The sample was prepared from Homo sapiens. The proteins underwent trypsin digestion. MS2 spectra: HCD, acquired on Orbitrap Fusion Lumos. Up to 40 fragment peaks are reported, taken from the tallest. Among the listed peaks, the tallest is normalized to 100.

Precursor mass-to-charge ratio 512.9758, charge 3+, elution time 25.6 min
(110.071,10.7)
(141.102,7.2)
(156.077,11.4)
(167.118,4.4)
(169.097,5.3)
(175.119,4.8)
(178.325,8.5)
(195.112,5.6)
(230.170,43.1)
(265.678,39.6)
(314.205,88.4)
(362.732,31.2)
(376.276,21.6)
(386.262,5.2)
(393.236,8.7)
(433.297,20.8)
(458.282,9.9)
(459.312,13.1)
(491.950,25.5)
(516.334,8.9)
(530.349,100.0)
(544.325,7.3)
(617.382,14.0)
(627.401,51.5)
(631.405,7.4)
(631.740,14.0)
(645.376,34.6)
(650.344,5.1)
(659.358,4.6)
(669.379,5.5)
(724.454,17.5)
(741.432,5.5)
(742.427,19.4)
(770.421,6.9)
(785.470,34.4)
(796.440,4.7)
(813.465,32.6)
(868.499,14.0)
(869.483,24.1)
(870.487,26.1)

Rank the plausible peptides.
TK(tmt)GEPAPPPGK(tmt)
Certainty: 0.99

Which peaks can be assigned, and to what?
141.102 [internal PA-CO] | 167.118 [internal PP-CO] | 169.097 [internal PA] | 195.112 [internal PP] | 230.170 [intact tag] | 265.678 [y3^2+] | 314.205 [y4^2+] | 362.732 [y5^2+] | 376.276 [y1] | 433.297 [y2] | 459.312 [b2] | 516.334 [b3] | 530.349 [y3] | 544.325 [internal K(tmt)GE] | 617.382 [a4] | 627.401 [y4] | 645.376 [b4] | 724.454 [y5] | 742.427 [b5] | 785.470 [a6] | 796.440 [b6-NH3] | 813.465 [b6]